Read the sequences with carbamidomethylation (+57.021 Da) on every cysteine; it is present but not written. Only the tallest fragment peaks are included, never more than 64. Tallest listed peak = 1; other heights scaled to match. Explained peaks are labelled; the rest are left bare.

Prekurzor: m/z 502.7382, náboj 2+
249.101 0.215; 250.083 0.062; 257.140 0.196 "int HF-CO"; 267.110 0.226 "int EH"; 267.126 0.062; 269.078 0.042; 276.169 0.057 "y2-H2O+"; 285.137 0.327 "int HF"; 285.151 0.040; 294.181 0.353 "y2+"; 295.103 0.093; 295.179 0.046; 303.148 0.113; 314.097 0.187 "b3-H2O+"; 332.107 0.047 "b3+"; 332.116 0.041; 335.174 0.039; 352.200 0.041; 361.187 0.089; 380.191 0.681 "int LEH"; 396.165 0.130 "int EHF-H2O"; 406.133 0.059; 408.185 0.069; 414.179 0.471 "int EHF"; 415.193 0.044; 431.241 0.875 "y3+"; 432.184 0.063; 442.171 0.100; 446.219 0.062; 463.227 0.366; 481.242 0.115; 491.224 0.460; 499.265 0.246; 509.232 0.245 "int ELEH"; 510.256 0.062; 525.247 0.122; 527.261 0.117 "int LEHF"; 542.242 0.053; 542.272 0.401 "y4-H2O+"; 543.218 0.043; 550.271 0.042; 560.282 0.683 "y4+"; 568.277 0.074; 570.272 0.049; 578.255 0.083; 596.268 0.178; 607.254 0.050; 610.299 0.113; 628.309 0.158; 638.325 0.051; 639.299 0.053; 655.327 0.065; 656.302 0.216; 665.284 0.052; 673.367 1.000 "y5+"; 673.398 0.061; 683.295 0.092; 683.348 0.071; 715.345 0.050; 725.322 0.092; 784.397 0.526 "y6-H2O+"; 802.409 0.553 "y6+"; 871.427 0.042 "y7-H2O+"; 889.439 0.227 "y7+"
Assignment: DSELEHFK
Conf.: near certain
Calculated monoisotopic mass: 1003.4611 Da | Mass error: +0.8 ppm | Share of listed intensity explained: 63% | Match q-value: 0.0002 | Protein match: Uncharacterized LOC116034718 (LOC116034719, A0A8D0DDR7) | Precursor neutral mass: 1003.462 Da | Stretches of unproven order: F7-K8

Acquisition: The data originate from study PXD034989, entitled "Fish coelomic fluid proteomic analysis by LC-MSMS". The enzyme used for digestion was trypsin. The instrument was timsTOF Pro.